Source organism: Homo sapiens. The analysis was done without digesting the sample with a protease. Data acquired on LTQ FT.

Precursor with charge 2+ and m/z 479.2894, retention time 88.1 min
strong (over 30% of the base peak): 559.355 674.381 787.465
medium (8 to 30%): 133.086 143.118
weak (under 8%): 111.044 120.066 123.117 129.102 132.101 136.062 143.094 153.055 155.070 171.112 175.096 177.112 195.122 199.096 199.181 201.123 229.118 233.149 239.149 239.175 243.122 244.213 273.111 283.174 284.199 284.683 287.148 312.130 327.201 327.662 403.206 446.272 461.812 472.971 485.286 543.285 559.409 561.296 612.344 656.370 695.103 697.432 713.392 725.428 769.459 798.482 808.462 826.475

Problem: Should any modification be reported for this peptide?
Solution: No, there is none to report.

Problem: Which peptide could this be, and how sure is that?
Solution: GLIDGRLTI 99%

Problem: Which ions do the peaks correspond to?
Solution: 132.101 is y1 +I; 233.149 is y2 +T; 559.355 is y5 +GRL; 674.381 is y6 +D; 787.465 is y7 +I; 171.112 is b2 +GL; 284.199 is b3 +I; 612.344 is b6 +DGR; 725.428 is b7 +L; 826.475 is b8 +T; 656.370 is y6-H2O; 769.459 is y7-H2O; 808.462 is b8-H2O; 143.118 is a2; 697.432 is a7; 798.482 is a8; 201.123 is int ID-CO; 229.118 is int ID

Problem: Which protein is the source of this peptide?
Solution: Signal peptidase complex subunit 2 (SPCS2, Q15005), residues 79 to 87.